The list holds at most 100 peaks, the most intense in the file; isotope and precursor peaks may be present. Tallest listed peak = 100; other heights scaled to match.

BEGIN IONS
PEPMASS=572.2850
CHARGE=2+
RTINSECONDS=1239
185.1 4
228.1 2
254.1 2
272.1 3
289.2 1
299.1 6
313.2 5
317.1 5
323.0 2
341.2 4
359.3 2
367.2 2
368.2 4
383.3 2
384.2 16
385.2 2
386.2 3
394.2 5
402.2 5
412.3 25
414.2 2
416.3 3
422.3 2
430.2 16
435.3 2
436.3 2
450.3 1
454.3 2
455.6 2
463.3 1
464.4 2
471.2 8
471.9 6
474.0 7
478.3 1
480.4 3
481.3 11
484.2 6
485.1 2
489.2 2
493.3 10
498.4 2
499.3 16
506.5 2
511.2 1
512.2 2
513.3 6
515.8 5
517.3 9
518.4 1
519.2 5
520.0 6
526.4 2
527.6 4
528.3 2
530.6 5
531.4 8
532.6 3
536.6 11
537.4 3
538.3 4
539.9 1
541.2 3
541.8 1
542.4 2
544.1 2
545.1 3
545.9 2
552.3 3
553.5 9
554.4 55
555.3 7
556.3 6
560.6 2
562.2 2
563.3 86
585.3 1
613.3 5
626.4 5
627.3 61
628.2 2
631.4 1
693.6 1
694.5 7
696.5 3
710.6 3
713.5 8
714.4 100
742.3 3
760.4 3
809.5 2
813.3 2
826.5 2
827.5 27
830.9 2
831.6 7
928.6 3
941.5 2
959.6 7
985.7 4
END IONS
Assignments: y7 (714.4), parent-18(2+) (563.3), y6 (627.3), y8 (827.5), b5-18 (412.3), b6-18 (499.3), b5 (430.2), y3 (384.2), y10(2+) (493.3), b6 (517.3), b11 (959.6), y4 (513.3), b4-18 (299.1), y2 (313.2), a5 (402.2), b8-18 (613.3), b9-18 (742.3), b9 (760.4), y9 (928.6), y5-18 (552.3), b11-18 (941.5), y3 isotope (385.2), y6 isotope (628.2), b6 isotope (518.4)
Suggested sequence: ASGTLSGGEAQR(+10.01)
Est. probability: 99%
Mods: a heavy SILAC label on R12
Chemical formula: C38[13C]6H76N12[15N]4O19
Monoisotopic mass: 1142.5555 Da
Precursor error: -0.1 ppm
Intensity explained: 57%
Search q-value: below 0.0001
Source protein: UvrABC system protein A (uvrA, P63382)
Location: 483-494
Taxon: Staphylococcus aureus

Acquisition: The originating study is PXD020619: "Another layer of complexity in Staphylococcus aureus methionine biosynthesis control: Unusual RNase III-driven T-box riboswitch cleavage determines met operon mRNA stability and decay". Sample organism: Staphylococcus aureus subsp. aureus str. Newman. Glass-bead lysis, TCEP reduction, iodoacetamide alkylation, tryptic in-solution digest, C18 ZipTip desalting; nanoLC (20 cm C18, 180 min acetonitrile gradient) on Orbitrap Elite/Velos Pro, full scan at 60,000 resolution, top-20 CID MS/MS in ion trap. The digestion used trypsin. MS2 fragmentation method: CID. Fragment m/z values are accurate only to about 0.5.